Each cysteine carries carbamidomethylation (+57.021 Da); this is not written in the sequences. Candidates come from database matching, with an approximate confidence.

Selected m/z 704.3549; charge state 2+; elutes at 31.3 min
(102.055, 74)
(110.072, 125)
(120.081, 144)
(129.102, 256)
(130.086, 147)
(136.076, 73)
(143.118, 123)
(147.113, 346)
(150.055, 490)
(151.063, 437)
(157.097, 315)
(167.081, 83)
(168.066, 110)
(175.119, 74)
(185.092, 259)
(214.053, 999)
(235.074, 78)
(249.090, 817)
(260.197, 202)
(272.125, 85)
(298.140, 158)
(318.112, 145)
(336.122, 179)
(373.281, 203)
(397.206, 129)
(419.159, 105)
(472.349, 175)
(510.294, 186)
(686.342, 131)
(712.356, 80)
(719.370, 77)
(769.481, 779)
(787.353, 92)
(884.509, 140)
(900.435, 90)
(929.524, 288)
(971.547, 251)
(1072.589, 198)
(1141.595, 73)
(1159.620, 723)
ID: TM(ox)STSDPAEVLIK
Posterior probability: 99%
Elemental formula: C59H102N14O23S
Calculated mass: 1406.6963 Da
Precursor error: -0.7 ppm
Cleavages seen: 9 of 12
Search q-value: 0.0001
From protein: Protein LYRIC (Mtdh, Q80WJ7)
Precursor neutral mass: 1406.695 Da
Identified fragments:
102.055	immonium E
129.102	y1-H2O
130.086	y1-NH3
147.113	y1
185.092	b2-CH4SO
235.074	M(ox)S internal
249.090	b2
260.197	y2
272.125	b3-CH4SO
298.140	PAE internal
318.112	b3-H2O
336.122	b3
373.281	y3
397.206	PAEV internal
419.159	b4-H2O
472.349	y4
510.294	PAEVL internal
769.481	y7
884.509	y8
971.547	y9
1072.589	y10
1159.620	y11

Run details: Organism: Mus musculus. Experimental condition: strain: B16F10; material: cells; genotype: stable expression of TurboID-MFN2; extract: streptavidin pull-down of biotinylated proteins. Proteins were cut into peptides with trypsin. Run on Q Exactive, fragmented with HCD.